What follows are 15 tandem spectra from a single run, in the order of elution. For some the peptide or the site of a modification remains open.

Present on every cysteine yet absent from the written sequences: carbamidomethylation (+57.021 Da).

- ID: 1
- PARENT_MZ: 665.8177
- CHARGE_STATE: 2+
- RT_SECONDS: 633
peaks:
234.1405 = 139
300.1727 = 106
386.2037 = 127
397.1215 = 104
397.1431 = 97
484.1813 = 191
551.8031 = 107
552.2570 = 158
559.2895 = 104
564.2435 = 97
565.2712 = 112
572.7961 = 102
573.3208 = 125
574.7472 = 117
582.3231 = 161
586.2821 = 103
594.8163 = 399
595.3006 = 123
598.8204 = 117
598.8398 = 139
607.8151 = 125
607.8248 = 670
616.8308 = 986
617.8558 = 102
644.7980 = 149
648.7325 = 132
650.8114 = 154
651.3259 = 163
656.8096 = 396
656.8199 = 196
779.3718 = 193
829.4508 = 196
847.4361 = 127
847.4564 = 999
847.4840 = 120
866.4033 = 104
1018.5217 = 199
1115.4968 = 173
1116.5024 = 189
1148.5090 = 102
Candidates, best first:
1. SKTS(+79.97)PVVSGSSSK (prob. 85%)
2. SKT(+79.97)SPVVSGSSSK (prob. 15%)
The site of the modification is ambiguous.
Mods: phosphorylation on S4
Marked peaks (best match): 234.14 y2, 386.20 b4-H3PO4, 484.18 b4, 552.26 y6, 573.32 y12-H3PO4++, 582.32 b6-H3PO4, 616.83 precursor-H3PO4++, 651.33 y7, 656.81 precursor-H2O++, 779.37 b7, 829.45 y9-H2O, 847.46 y9, 866.40 b8, 1115.50 y11, 1116.50 y11 iso1

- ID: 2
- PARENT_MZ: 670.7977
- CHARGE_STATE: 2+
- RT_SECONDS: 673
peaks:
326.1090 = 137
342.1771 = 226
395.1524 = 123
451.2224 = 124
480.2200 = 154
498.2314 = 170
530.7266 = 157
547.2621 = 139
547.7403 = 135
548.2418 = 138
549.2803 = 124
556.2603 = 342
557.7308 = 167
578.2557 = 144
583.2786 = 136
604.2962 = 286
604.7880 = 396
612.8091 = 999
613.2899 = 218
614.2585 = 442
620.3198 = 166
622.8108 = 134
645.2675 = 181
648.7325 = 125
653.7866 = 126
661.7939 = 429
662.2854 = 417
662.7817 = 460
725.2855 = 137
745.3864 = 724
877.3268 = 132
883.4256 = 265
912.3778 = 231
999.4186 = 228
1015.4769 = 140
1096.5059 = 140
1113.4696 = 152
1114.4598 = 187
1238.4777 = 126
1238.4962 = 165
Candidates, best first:
1. LNNSS(+79.97)PNSSGGVK (prob. 98%)
Mods: phosphorylation on S5
Marked peaks: 342.18 b3, 451.22 y10-H3PO4++, 498.23 b5-H3PO4, 614.26 y12++, 661.79 precursor-H2O++, 662.29 precursor-NH3++, 662.78 precursor-NH3++ iso1, 745.39 y8, 912.38 y9, 999.42 y10, 1015.48 y11-H3PO4, 1096.51 b12-H3PO4, 1113.47 y11

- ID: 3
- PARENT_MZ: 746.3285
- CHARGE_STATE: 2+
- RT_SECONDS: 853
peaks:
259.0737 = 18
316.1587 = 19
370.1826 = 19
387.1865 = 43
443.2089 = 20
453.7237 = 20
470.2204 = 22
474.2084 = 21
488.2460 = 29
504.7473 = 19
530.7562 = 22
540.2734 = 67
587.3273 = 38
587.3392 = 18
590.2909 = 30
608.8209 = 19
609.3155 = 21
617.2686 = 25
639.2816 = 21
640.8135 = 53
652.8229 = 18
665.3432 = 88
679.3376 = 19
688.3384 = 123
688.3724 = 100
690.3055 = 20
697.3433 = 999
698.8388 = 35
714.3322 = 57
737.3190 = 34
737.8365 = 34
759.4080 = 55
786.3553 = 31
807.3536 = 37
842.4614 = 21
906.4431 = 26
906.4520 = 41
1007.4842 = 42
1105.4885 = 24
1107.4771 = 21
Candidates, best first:
1. (+42.01)-ATTATM(+15.99)ATSGS(+79.97)ARK (prob. 60%)
2. (+42.01)-ATTATM(+15.99)ATS(+79.97)GSARK (prob. 35%)
The site of the modification is ambiguous.
Marked peaks (best match): 387.19 b4, 453.72 y9-H3PO4++, 470.22 b5-H2O, 587.33 y6-H3PO4, 590.29 y12-H3PO4++, 617.27 b6-H2O, 639.28 y12++, 640.81 y13-H3PO4++, 688.37 y7-H3PO4, 697.34 precursor-H3PO4++, 714.33 precursor-CH4SO++, 737.32 precursor-H2O++, 759.41 y8-H3PO4, 786.36 y7, 807.35 b8, 906.44 y9-H3PO4, 1007.48 y10-H3PO4, 1105.49 y10

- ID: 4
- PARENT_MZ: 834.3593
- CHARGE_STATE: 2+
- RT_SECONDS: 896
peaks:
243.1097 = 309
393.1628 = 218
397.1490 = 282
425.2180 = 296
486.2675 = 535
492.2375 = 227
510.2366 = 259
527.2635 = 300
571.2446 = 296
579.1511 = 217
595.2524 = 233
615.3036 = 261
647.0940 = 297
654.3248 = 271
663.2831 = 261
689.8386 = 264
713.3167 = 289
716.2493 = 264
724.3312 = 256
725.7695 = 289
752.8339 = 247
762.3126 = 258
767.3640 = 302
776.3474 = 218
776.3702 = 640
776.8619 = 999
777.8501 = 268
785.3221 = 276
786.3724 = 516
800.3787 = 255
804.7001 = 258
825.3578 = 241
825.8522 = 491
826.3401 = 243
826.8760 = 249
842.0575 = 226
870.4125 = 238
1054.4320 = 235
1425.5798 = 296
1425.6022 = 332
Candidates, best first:
1. NQGGGLSS(+79.97)SGAGEGQGPK (prob. 45%)
2. NQGGGLSSS(+79.97)GAGEGQGPK (prob. 40%)
The site of the modification is ambiguous.
Marked peaks (best match): 243.11 b2, 397.15 b5-NH3, 486.27 y5, 510.24 b6-NH3, 527.26 b6, 615.30 y6, 654.32 y7-H2O, 713.32 y16++, 800.38 y9, 825.36 precursor-H2O++, 825.85 precursor-NH3++, 870.41 y10-NH3, 1054.43 y11, 1425.60 y16

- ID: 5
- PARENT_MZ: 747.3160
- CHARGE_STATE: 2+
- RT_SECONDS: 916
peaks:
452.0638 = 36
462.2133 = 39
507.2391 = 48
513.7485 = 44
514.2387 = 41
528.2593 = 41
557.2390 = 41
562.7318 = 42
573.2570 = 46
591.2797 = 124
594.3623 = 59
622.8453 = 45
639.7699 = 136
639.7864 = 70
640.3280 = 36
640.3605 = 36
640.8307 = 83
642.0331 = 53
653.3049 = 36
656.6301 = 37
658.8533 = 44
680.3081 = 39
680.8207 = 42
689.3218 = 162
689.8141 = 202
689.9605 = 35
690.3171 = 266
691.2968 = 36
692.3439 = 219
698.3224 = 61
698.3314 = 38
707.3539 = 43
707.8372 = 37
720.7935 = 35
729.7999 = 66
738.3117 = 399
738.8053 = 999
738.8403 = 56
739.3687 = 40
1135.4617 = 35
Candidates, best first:
1. QSPGHQS(+79.97)PLAS(+79.97)PK (prob. 90%)
Mods: phosphorylation on S7 and phosphorylation on S11
Marked peaks: 507.24 b5, 513.75 y9-H3PO4++, 562.73 y9++, 594.36 y6-H3PO4, 639.77 y11++, 692.34 y6, 698.32 precursor-H3PO4++, 738.31 precursor-H2O++, 738.81 precursor-NH3++

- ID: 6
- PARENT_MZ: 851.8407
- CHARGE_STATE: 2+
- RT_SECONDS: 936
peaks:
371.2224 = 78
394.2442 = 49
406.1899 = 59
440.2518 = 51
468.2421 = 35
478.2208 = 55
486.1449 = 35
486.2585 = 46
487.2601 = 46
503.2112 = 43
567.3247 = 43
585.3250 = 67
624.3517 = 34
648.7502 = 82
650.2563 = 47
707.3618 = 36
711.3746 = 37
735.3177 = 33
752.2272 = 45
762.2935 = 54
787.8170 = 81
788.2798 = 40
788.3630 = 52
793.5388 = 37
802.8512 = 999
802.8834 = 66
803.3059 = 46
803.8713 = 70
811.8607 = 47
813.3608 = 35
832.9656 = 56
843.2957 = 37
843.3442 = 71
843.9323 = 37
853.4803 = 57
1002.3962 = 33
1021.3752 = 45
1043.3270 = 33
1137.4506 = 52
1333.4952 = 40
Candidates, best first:
1. LYECS(+79.97)ECGRSFSK (prob. 55%)
2. LYECSECGRSFS(+79.97)K (prob. 15%)
3. LYECSECGRS(+79.97)FSK (prob. 15%)
The site of the modification is ambiguous.
Marked peaks (best match): 406.19 b3, 468.24 y4, 624.35 y5, 802.85 precursor-H3PO4++, 1137.45 y9

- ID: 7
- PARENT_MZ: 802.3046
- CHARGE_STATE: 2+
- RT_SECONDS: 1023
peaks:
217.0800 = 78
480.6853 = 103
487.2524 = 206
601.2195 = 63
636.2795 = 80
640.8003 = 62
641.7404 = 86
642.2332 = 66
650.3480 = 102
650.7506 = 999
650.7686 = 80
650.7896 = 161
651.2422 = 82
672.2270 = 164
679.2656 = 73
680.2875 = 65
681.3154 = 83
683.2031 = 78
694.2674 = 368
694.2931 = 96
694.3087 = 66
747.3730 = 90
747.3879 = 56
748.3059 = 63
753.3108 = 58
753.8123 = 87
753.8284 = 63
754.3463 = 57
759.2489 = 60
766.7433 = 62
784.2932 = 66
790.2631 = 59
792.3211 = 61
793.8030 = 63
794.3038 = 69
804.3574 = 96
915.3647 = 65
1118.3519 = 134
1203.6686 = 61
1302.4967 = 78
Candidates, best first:
1. SESPCES(+79.97)PYPNEK (prob. 90%)
Mods: phosphorylation on S7
Marked peaks: 217.08 b2, 487.25 y4, 641.74 y10-H2O++, 642.23 y10-NH3++, 650.75 y10++, 672.23 b6-H2O, 694.27 y11++, 747.37 y6, 753.31 precursor-H3PO4++, 753.81 precursor-H3PO4++ iso1

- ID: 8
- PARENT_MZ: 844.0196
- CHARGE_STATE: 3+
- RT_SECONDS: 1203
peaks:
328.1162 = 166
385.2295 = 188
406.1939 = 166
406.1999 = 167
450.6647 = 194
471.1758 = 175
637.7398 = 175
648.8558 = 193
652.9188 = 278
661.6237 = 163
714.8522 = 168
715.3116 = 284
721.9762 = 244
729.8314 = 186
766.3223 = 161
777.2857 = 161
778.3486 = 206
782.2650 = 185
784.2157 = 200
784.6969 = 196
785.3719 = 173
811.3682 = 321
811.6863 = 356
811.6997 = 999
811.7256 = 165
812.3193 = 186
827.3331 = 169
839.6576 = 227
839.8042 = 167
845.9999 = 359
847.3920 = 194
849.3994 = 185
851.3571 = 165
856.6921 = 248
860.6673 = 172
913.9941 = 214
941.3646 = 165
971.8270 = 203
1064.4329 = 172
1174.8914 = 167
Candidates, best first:
1. FSSQQAATKQS(+79.97)NASS(+79.97)DVEVEEK (prob. 10%)
2. FSSQQAATKQS(+79.97)NAS(+79.97)SDVEVEEK (prob. 10%)
3. FS(+79.97)SQQAATKQSNASS(+79.97)DVEVEEK (prob. 10%)
4. FSS(+79.97)QQAATKQSNASS(+79.97)DVEVEEK (prob. 5%)
The site of the modification is ambiguous.
Marked peaks (best match): 715.31 b13++, 811.37 precursor-H3PO4+++, 847.39 y7, 941.36 y16++

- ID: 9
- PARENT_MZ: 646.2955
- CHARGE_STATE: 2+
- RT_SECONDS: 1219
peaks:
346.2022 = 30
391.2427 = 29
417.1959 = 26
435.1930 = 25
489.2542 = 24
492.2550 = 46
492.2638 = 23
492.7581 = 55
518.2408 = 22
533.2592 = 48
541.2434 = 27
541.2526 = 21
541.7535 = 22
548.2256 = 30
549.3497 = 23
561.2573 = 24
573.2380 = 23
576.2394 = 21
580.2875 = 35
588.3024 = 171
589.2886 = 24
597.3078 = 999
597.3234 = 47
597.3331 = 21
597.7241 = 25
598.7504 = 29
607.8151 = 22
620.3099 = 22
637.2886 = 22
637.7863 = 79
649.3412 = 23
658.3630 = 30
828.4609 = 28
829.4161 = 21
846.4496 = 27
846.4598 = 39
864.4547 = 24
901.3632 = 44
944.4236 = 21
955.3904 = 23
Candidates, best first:
1. (-17.03)-QVHST(+79.97)ERPFK (prob. 75%)
2. (-17.03)-QVHS(+79.97)TERPFK (prob. 20%)
The site of the modification is ambiguous.
Marked peaks (best match): 417.20 b4-H2O, 435.19 b4, 492.26 y8-H3PO4++, 492.76 y8-H3PO4++ iso1, 518.24 b5-H3PO4, 541.24 y8++, 573.24 b9++, 597.31 precursor-H3PO4++, 637.29 precursor-H2O++, 637.79 precursor-NH3++, 658.36 y5-H2O, 846.45 y7-H3PO4, 901.36 b7, 944.42 y7

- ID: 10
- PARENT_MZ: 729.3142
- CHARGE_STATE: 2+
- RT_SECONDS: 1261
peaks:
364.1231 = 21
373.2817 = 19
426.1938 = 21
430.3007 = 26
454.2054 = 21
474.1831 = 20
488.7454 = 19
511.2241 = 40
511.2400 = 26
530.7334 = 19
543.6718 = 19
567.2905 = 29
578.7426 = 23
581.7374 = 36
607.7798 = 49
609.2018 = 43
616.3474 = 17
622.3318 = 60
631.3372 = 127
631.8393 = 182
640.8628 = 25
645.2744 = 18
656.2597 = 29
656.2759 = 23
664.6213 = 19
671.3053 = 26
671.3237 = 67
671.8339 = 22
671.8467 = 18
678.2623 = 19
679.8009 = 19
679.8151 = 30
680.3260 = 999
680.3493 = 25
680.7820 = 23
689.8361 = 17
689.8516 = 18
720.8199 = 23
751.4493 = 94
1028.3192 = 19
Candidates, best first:
1. S(+79.97)RESS(+79.97)PSHGLLK (prob. 60%)
2. SRES(+79.97)S(+79.97)PSHGLLK (prob. 20%)
3. S(+79.97)RES(+79.97)SPSHGLLK (prob. 10%)
The site of the modification is ambiguous.
Marked peaks (best match): 373.28 y3, 430.30 y4, 609.20 b5-H3PO4, 656.26 b11++, 680.33 precursor-H3PO4++, 751.45 y7, 1028.32 b8

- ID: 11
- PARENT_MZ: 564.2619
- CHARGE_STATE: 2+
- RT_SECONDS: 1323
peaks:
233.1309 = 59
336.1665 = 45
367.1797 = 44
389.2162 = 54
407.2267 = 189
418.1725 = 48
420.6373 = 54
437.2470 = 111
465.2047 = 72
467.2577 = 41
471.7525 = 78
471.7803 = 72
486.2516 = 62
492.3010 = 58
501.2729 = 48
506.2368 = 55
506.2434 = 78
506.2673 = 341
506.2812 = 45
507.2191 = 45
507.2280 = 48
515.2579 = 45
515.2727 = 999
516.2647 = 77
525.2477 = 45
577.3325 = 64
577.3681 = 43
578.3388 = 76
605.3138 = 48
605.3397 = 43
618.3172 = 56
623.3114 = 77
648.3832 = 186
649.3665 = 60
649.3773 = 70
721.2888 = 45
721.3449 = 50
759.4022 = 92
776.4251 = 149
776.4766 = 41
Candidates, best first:
1. SS(+79.97)PQAAVPYK (prob. 95%)
2. S(+79.97)SPQAAVPYK (prob. 5%)
The site of the modification is ambiguous.
Mods: phosphorylation on S2
Marked peaks (best match): 389.22 y3-H2O, 407.23 y3, 437.25 y8++, 467.26 internal-PQAAV, 471.75 y9-H3PO4++, 515.27 precursor-H3PO4++, 577.33 y5, 623.31 b7-H3PO4, 721.29 b7, 759.40 y7-NH3, 776.43 y7

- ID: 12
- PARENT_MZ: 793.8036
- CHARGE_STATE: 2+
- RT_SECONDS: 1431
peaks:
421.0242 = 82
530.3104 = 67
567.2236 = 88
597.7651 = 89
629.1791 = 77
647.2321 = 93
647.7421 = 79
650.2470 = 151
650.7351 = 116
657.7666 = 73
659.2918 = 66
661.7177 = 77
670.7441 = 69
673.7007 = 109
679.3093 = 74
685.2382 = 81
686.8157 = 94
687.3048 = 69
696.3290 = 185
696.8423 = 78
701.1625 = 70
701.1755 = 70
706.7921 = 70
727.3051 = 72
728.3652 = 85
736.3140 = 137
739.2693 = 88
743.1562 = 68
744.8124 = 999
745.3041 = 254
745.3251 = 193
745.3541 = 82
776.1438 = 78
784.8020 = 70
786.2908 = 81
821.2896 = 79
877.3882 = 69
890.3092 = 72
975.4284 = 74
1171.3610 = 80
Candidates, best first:
1. WTKPS(+79.97)SFSDS(+79.97)ER (prob. 20%)
2. WTKPSSFS(+79.97)DS(+79.97)ER (prob. 20%)
3. WTKPS(+79.97)SFS(+79.97)DSER (prob. 15%)
4. WTKPSS(+79.97)FSDS(+79.97)ER (prob. 15%)
The site of the modification is ambiguous.
Marked peaks (best match): 650.25 y10++, 657.77 b11-H3PO4++, 744.81 precursor-H3PO4++, 784.80 precursor-H2O++, 890.31 y7-NH3, 1171.36 y9

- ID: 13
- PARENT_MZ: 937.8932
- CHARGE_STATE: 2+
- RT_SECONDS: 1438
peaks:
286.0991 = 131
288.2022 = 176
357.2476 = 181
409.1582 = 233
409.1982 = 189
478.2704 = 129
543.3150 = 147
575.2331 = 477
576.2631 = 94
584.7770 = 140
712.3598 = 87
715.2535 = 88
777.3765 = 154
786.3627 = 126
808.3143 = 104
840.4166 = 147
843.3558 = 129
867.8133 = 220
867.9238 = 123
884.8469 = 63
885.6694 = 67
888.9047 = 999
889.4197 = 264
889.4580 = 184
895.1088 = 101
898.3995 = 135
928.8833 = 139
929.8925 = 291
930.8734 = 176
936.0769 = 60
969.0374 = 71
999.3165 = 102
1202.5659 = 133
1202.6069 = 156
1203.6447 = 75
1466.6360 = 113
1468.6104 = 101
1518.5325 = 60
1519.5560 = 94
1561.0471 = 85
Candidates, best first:
1. RAT(+79.97)PS(+79.97)PCSSEVGEPIK (prob. 90%)
Mods: phosphorylation on T3 and phosphorylation on S5
Marked peaks: 357.25 y3, 409.16 b3, 543.32 y5, 575.23 b5-H3PO4, 888.90 precursor-H3PO4++, 928.88 precursor-H2O++, 999.32 b8-H2O, 1202.57 y11, 1466.64 y13, 1518.53 b13

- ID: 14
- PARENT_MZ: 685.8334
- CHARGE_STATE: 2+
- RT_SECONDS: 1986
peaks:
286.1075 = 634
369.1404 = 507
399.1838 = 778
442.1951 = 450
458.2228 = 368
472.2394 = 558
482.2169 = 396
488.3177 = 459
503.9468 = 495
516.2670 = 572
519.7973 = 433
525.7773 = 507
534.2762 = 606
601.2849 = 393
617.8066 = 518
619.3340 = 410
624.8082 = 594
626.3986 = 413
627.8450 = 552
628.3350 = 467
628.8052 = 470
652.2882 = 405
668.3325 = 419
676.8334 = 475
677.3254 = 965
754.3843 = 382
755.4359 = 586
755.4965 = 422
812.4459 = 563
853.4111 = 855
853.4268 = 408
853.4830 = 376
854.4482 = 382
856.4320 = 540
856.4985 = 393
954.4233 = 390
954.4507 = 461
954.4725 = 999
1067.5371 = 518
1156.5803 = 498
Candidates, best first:
1. TDSLTTS(+79.97)PILSR (prob. 75%)
2. TDSLTT(+79.97)SPILSR (prob. 5%)
The site of the modification is ambiguous.
Marked peaks (best match): 286.11 b3-H2O, 399.18 b4-H2O, 488.32 y4, 534.28 y9++, 601.28 b6-H2O, 676.83 precursor-H2O++, 677.33 precursor-NH3++, 755.44 y7-H3PO4, 853.41 y7, 856.50 y8-H3PO4, 954.47 y8, 1067.54 y9

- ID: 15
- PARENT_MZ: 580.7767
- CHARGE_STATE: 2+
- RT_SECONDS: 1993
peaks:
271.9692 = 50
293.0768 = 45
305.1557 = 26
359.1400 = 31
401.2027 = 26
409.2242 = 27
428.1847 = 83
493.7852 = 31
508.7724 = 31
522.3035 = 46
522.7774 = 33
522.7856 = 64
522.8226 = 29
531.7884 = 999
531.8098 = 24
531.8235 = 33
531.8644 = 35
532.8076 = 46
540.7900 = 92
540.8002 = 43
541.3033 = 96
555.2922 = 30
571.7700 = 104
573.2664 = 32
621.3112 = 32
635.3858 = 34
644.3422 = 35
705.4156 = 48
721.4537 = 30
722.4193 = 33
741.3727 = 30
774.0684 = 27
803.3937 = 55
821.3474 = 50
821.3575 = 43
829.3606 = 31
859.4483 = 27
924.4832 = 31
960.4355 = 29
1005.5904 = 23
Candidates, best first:
1. RS(+79.97)DSLLSFR (prob. 85%)
2. RSDS(+79.97)LLSFR (prob. 10%)
The site of the modification is ambiguous.
Mods: phosphorylation on S2
Marked peaks (best match): 305.16 y2-NH3, 409.22 y3, 428.18 b4-H3PO4, 522.30 y4, 531.79 precursor-H3PO4++, 571.77 precursor-H2O++, 635.39 y5, 722.42 y6, 821.36 b7-H2O

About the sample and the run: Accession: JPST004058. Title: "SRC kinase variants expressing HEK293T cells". The sample analysed here came from Homo sapiens. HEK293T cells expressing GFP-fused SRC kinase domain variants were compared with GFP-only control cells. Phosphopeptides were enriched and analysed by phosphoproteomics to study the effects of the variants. Conditions of this sample: strain: HEK293T; material: cell lysate; extract: TiO2 phosphopeptide enrichment; genotype: GFP only (control). The protein sample was treated with trypsin for digestion.